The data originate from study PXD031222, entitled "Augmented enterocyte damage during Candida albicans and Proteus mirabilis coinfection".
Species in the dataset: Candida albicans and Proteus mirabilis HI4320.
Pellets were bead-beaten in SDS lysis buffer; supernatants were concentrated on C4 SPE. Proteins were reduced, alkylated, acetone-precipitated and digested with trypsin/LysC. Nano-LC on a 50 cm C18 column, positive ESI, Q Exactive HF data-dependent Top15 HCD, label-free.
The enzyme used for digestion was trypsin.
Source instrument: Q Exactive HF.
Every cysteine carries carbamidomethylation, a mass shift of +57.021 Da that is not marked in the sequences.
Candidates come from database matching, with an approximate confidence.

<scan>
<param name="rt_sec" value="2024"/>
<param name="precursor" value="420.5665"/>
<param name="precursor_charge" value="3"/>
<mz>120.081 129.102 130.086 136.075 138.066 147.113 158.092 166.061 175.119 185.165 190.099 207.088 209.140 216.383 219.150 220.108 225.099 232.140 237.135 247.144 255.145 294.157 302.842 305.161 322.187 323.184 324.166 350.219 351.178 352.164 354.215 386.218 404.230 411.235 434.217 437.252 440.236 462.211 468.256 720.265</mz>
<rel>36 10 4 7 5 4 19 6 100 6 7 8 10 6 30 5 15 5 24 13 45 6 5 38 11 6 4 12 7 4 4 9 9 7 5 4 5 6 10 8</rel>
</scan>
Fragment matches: 255.15 [y2 +HV], 354.22 [y3 +V], 411.24 [y4 +G], 468.26 [y5 +G], 350.22 [b3 +LVH], 437.25 [b4 +S], 237.14 [y2-18], 185.17 [a2]
Possible peptides:
  LVHSLNQGGVHV (99%)
PTMs: none
Calculated mass: 1258.6782 Da
Backbone bonds with an ion: 6 of 11
Observed mass: 1258.678 Da
Order not fixed by the main ion series: L1-H3, L5-Q7, H11-V12